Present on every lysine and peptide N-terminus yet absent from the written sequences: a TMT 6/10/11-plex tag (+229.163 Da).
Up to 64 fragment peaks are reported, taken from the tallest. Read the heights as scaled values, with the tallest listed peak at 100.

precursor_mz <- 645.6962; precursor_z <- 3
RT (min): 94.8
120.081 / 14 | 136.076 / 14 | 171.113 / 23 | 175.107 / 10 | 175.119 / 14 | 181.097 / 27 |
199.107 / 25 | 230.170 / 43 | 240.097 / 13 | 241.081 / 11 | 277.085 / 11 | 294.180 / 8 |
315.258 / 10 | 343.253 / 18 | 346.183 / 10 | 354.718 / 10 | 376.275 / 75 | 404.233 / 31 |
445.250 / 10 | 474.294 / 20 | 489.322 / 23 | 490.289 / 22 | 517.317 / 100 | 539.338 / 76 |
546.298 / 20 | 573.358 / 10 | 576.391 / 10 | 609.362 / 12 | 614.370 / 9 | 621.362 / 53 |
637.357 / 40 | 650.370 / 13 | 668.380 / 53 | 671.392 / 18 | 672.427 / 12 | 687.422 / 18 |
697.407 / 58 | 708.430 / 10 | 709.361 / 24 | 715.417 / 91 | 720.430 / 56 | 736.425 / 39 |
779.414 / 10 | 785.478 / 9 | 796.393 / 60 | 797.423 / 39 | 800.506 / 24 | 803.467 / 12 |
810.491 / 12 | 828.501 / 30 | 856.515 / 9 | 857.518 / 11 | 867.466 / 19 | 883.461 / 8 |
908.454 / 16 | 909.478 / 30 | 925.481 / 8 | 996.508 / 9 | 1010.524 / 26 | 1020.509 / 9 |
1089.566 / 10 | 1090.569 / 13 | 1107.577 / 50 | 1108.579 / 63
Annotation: y1+ (175.119), y3+ (346.183), y4+ (445.250), y5+ (546.298), y6+ (709.361), y7+ (796.393), y8+ (909.478), y9+ (1010.524), y10+ (1107.577), b2+ (404.233), b3+ (517.317), b4+ (614.370), b5+ (715.417), b6+ (828.501), y10-H2O+ (1089.566), b5-H2O+ (697.407), b6-H2O+ (810.491), a3+ (489.322), a5+ (687.422), a6+ (800.506), imm(Y) (136.076), intact tag (230.170), y10-H2O+ isotope (1090.569), y10+ isotope (1108.579)
Best candidate: SSLPTIPTISYTVGNR, confident, 99%
Mods: only the fixed ones
Formula: C83[13C]4H144N21[15N]O27
Precursor mass error: -0.4 ppm
Explained intensity: 48%
Bonds covered: 13 of 15
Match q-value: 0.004
Measured neutral mass: 1934.067 Da
Order not fixed by the main ion series: S1-S2, G14-N15

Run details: organism=Drosophila melanogaster. The sample: run type: fraction series; strain: w1118; material: thorax (skeletal muscle), male; mixed conditions: age 1 week and 8 weeks; fraction: 3. Digestion protease: trypsin. Fragmentation by HCD; spectra measured on Orbitrap Fusion.